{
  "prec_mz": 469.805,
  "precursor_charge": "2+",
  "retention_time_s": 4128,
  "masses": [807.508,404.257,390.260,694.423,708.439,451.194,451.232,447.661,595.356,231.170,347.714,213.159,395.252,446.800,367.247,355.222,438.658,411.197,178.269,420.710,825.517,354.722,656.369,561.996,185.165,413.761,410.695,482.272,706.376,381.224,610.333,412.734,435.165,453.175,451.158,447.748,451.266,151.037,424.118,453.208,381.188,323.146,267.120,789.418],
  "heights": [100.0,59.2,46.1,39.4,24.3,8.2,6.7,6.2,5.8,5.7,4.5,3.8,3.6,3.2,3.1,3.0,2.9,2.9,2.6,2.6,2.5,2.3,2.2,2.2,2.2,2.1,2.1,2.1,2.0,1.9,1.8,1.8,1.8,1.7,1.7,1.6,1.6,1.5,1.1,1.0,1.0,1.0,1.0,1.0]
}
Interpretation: IPRLDLVI [50%] / IPRLDIVI [50%]
Measured neutral mass: 937.595 Da
Interpreted peaks (best match):
231.170,y2
825.517,y7
367.247,b3
595.356,b5
708.439,b6
354.722,b6^2
807.508,b7
404.257,b7^2
213.159,y2-H2O
395.252,b7-H2O^2
482.272,PRLD internal
694.423,PRLDLV internal

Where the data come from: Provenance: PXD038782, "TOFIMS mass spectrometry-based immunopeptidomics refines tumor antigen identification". Sample species: Homo sapiens. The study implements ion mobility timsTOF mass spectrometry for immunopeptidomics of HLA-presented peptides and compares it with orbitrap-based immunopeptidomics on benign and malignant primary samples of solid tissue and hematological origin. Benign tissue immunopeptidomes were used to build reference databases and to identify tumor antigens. Experimental condition: extract: HLA ligand immunoaffinity purification; method: Orbitrap Fusion Lumos DDA. Was there a digestion step? No, the peptides were measured without protease treatment. For these spectra the fragmentation method was CID.